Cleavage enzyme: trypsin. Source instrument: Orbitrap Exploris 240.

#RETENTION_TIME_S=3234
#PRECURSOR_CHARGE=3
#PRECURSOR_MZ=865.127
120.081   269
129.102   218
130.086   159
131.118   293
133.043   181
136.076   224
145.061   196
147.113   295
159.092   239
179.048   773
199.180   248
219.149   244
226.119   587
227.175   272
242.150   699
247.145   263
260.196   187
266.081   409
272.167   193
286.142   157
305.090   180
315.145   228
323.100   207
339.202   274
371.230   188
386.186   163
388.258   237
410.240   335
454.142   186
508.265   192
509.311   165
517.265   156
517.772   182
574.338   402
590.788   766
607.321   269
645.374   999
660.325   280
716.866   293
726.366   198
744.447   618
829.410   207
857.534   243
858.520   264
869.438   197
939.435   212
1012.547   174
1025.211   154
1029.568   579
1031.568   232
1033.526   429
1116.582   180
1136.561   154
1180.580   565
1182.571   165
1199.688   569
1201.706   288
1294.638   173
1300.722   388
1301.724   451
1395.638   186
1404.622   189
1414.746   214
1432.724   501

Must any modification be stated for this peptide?
Yes, the peptide bears oxidation on M10 and carbamidomethylation on D15.

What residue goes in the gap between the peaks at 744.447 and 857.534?
With a residue mass of 113.084, leucine or isoleucine (L/I) matches the gap of 113.087.

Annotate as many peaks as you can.
| m/z | ion |
|---|---|
| 147.11 | y1 |
| 260.20 | y2 |
| 388.26 | y3 |
| 574.34 | y4 |
| 645.37 | y5 |
| 744.45 | y6 |
| 857.53 | y7 |
| 1029.57 | y8 |
| 1199.69 | y10 |
| 1300.72 | y11 |
| 242.15 | b2 |
| 607.32 | b5 |
| 1033.53 | b9 |
| 517.27 | b9 2+ |
| 1180.58 | b10 |
| 590.79 | b10 2+ |
| 726.37 | b13 2+ |
| 129.10 | y1-H2O |
| 130.09 | y1-NH3 |
| 371.23 | y3-NH3 |
| 1012.55 | y8-NH3 |
| 508.27 | b9-H2O 2+ |
| 286.14 | internal LD[+57.0215] |
| 315.15 | internal WQ |
| 386.19 | internal AWQ |
| 159.09 | immonium W |
| 1301.72 | y11 M+1 |

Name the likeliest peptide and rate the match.
LQVEHPVTEM[+15.9949]ITGLD[+57.0215]LVAWQIK
Conf.: strong, 90%
Also possible: none found

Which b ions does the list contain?
b2, b5, b9, b10 and b13.

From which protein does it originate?
Biotin carboxylase (lpg1829, Q5ZUG9, Legionella pneumophila), residues 316 to 337.